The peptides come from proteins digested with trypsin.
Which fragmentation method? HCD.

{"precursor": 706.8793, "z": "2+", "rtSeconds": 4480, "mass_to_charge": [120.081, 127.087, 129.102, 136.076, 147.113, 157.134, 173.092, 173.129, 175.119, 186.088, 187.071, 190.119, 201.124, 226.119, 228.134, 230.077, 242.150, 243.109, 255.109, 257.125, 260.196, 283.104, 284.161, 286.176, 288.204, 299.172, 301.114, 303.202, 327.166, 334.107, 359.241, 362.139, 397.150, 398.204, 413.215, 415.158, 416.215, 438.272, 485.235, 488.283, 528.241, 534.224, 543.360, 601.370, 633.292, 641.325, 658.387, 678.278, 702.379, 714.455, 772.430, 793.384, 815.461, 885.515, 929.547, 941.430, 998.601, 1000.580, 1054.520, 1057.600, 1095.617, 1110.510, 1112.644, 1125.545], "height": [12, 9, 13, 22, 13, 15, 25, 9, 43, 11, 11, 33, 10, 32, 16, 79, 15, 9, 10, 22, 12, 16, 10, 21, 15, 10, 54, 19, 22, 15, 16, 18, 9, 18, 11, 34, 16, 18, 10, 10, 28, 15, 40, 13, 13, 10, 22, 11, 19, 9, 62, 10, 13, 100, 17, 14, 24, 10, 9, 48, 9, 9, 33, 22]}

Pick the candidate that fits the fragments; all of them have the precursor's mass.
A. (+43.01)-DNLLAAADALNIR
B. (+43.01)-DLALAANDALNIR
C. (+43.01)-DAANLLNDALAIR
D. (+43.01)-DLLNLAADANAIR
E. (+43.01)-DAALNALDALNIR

The answer is C.

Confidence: 99%
Fragment assignments:
* 175.119 = y1
* 288.204 = y2
* 359.241 = y3
* 543.360 = y5
* 658.387 = y6
* 772.430 = y7
* 885.515 = y8
* 998.601 = y9
* 1112.644 = y10
* 230.077 = b2
* 301.114 = b3
* 415.158 = b4
* 528.241 = b5
* 641.325 = b6
* 941.430 = b9
* 1054.520 = b10
* 1125.545 = b11
* 1095.617 = y10-NH3
* 283.104 = b3-H2O
* 397.150 = b4-H2O
* 186.088 = internal-AN
* 187.071 = internal-DA
* 228.134 = internal-NL
* 257.125 = internal-AAN
* 299.172 = internal-ANL